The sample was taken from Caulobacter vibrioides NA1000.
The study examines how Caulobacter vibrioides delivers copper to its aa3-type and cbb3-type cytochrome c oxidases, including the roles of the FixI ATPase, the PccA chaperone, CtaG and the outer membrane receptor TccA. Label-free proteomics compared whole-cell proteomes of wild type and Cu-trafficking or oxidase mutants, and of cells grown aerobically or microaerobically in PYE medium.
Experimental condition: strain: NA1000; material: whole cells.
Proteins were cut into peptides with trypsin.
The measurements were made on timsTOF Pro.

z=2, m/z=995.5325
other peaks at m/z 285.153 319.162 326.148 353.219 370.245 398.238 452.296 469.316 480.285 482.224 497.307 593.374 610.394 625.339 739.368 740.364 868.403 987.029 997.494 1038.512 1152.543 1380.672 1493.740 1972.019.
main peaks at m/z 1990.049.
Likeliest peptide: LGNLVLEVNGLEKEYGDK
How sure: 0.99
Close rivals: nothing close
Mass error: +4.3 ppm; Cleavages seen: 10 of 17; Protein's organism: Caulobacter vibrioides; Neutral mass: 1989.050 Da; Order not fixed by the main ion series: L1-N3, E7-V8, G10-L11, K13-E14, G16-K18
Identified fragments:
  1990.049 prec
  398.238 b4
  370.245 a4
  497.307 b5
  285.153 b3
  469.316 a5
  610.394 b6
  480.285 b5-NH3
  482.224 y4
  319.162 y3
  987.029 prec-NH3(2+)
  1380.672 y12
  593.374 b6-NH3
  1038.512 y9
  1493.740 y13
  868.403 y7
  739.368 y6
  1152.543 y10